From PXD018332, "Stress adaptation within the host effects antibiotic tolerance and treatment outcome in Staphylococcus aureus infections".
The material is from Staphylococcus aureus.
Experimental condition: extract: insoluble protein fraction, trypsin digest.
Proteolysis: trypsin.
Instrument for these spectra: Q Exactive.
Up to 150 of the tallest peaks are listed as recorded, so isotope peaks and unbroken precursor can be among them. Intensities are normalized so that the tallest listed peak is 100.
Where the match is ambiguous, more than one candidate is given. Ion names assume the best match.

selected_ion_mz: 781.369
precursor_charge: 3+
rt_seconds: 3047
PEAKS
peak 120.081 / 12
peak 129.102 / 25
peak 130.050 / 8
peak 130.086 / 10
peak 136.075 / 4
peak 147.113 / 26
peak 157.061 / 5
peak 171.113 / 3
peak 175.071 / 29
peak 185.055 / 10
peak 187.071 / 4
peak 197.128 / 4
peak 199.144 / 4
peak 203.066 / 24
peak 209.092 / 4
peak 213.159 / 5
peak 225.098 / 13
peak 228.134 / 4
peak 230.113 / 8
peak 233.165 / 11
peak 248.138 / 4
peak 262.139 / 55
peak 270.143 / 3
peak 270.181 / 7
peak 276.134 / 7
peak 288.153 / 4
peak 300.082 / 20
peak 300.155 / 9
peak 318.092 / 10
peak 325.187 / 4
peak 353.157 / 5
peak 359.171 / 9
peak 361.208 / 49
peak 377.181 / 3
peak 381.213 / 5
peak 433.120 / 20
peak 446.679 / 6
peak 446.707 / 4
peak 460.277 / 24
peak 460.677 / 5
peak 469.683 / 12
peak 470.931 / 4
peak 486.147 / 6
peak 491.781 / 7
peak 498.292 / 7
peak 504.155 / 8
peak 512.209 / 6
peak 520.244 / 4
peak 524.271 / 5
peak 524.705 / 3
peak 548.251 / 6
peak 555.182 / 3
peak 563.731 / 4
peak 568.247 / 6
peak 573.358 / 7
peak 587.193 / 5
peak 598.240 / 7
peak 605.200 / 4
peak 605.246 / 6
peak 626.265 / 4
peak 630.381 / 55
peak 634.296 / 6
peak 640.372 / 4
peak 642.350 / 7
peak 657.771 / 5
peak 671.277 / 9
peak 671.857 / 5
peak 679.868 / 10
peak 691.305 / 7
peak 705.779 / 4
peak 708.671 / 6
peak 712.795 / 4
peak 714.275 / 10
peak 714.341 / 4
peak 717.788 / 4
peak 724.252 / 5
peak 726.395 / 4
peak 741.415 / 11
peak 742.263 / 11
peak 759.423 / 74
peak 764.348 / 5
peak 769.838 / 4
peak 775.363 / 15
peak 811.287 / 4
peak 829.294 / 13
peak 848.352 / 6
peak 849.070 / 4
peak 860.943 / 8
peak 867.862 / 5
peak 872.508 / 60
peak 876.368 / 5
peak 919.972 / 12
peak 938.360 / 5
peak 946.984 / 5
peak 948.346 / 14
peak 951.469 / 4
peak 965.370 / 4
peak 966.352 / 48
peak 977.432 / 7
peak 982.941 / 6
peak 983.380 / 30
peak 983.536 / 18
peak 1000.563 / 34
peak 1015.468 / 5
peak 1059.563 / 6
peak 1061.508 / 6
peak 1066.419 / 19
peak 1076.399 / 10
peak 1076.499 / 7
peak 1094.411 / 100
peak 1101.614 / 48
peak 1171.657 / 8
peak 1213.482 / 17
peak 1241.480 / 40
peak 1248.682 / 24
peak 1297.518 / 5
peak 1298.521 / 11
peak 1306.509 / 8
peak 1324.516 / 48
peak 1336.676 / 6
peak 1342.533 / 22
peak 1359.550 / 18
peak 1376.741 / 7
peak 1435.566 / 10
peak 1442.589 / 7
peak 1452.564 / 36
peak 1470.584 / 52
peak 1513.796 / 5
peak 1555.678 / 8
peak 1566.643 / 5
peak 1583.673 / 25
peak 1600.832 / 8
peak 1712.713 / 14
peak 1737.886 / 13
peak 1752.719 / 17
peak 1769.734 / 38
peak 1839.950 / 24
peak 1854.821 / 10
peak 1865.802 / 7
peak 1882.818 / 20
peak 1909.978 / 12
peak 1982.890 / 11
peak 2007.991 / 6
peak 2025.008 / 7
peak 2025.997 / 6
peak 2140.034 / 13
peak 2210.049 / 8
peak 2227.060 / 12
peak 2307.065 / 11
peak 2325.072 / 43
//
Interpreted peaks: 147.113 -> y1 +K, 262.139 -> y2 +D, 361.208 -> y3 +V, 460.277 -> y4 +V, 573.358 -> y5 +L, 630.381 -> y6 +G, 759.423 -> y7 +E, 872.508 -> y8 +I, 1000.563 -> y9 +Q, 1101.614 -> y10 +T, 1248.682 -> y11 +F, 1376.741 -> y12 +Q, 1513.796 -> y13 +H, 1600.832 -> y14 +S, 1737.886 -> y15 +H, 919.972 -> y16^2 +T, 1909.978 -> y17 +A, 2025.008 -> y18 +D, 2140.034 -> y19 +D, 2227.060 -> y20 +S, 203.066 -> b2 +DS, 318.092 -> b3 +D, 433.120 -> b4 +D, 504.155 -> b5 +A, 605.200 -> b6 +T, 742.263 -> b7 +H, 829.294 -> b8 +S, 966.352 -> b9 +H, 1094.411 -> b10 +Q, 1241.480 -> b11 +F, 1342.533 -> b12 +T, 1470.584 -> b13 +Q, 1583.673 -> b14 +I, 1712.713 -> b15 +E, 1769.734 -> b16 +G, 1882.818 -> b17 +L, 129.102 -> y1-H2O, 130.086 -> y1-NH3, 741.415 -> y7-H2O, 983.536 -> y9-NH3, 491.781 -> y9-H2O^2, 679.868 -> y12-H2O^2, 860.943 -> y15-NH3^2, 946.984 -> y17-NH3^2, 2007.991 -> y18-NH3, 1061.508 -> y19-H2O^2, 2210.049 -> y20-NH3, 185.055 -> b2-H2O, 300.082 -> b3-H2O, 486.147 -> b5-H2O, 587.193 -> b6-H2O, 724.252 -> b7-H2O, 811.287 -> b8-H2O, 948.346 -> b9-H2O, 1076.399 -> b10-H2O, 1324.516 -> b12-H2O, 1452.564 -> b13-H2O, 1566.643 -> b14-NH3, 848.352 -> b15-NH3^2, 1752.719 -> b16-NH3, 876.368 -> b16-H2O^2, 1865.802 -> b17-NH3, 982.941 -> b18-NH3^2, 175.071 -> a2, 938.360 -> a9, 1066.419 -> a10, 1213.482 -> a11, 1442.589 -> a13, 1555.678 -> a14, 1854.821 -> a17, 775.363 -> precursor-H2O^3, 171.113 -> int(GL), 187.071 -> int(DA), 199.144 -> int(VV), 213.159 -> int(LV), 225.098 -> int(HS), 230.113 -> int(TQ), 248.138 -> int(QF-CO), 270.181 -> int(GLV), 276.134 -> int(QF), 300.155 -> int(IEG), 353.157 -> int(SHQ), 359.171 -> int(QFT-H2O), 377.181 -> int(QFT), 120.081 -> immonium F, 2025.997 -> y18 isotope
Peptide call: DSDDATHSHQFTQIEGLVVDK (99%)
Elemental formula: C99H152N28O38 | Explained intensity: 77% | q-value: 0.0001 | Order not fixed by the main ion series: none